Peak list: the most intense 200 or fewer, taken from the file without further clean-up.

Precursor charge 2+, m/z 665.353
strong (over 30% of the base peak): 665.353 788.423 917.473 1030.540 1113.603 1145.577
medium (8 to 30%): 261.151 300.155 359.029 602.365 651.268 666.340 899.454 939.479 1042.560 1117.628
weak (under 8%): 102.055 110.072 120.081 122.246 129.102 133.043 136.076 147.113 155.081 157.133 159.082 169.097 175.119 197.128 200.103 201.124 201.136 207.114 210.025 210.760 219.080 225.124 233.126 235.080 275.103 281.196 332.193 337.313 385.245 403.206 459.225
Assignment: LADLEGENLSLR
Confidence in the match: 0.99
PTMs: none; Theoretical neutral mass: 1328.6936 Da; Backbone bonds with an ion: 6 of 11; From protein: CBM20 domain-containing protein (CHLRE_09g415600v5, A0A2K3DFZ3); Protein's organism: Chlamydomonas reinhardtii; Neutral mass: 1328.691 Da
Interpreted peaks: y8 = 917.473; y10 = 1145.577; y7 = 788.423; prec^2+ = 665.353; y9 = 1030.540; b3 = 300.155; y8-H2O = 899.454; y5 = 602.365; y1 = 175.119; internal LS = 201.124; a2 = 157.133; imm(E) = 102.055

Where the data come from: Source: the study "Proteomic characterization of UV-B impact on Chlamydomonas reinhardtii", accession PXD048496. Sample species: Chlamydomonas reinhardtii. enzyme=trypsin. Instrument | Q Exactive HF.